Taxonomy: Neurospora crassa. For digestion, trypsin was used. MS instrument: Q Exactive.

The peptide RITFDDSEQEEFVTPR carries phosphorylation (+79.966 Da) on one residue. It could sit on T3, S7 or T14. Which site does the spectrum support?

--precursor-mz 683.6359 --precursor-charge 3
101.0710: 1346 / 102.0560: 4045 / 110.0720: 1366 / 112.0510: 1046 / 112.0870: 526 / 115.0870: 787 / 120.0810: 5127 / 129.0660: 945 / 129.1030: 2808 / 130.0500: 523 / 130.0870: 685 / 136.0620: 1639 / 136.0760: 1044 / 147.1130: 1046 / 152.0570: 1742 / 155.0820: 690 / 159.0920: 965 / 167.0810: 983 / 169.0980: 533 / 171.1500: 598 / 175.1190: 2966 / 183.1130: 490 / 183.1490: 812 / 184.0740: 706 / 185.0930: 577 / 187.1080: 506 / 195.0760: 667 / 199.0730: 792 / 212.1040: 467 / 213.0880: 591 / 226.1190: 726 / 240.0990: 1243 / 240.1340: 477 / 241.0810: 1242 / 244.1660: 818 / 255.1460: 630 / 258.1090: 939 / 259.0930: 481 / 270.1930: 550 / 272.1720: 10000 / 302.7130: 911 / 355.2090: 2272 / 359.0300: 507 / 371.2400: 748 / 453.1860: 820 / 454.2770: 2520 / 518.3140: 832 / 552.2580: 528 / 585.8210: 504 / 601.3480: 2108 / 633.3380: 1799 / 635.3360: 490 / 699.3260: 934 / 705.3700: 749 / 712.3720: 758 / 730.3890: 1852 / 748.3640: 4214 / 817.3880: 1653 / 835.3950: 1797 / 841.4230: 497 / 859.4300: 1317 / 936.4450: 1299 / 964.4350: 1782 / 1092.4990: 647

It is on T14, making the peptide RITFDDSEQEEFVT(ph)PR. y5 at 699.3260, b7 at 835.3950 and b8 at 964.4350 can be matched with the modification on T14, but not with it on S7. The signal assigned to b5 at 633.3380, b6 at 748.3640 and b7 at 835.3950 is compatible with T14 and not with T3.

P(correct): 0.99
Peak assignments: 101.0710: imm Q | 102.0560: imm E | 112.0870: imm R-NH3 | 120.0810: imm F | 175.1190: y1 | 240.0990: int(EQ-H2O) | 241.0810: int(EE-H2O) | 255.1460: y2-NH3 | 258.1090: int(EQ) | 259.0930: int(EE) | 270.1930: b2 | 272.1720: y2 | 355.2090: y3-H3PO4 | 371.2400: b3 | 453.1860: y3 | 454.2770: y4-H3PO4 | 518.3140: b4 | 552.2580: y4 | 601.3480: y5-H3PO4 | 633.3380: b5 | 699.3260: y5 | 730.3890: y6-H3PO4 | 748.3640: b6 | 817.3880: b7-H2O | 835.3950: b7 | 859.4300: y7-H3PO4 | 936.4450: a8 | 964.4350: b8 | 1092.4990: b9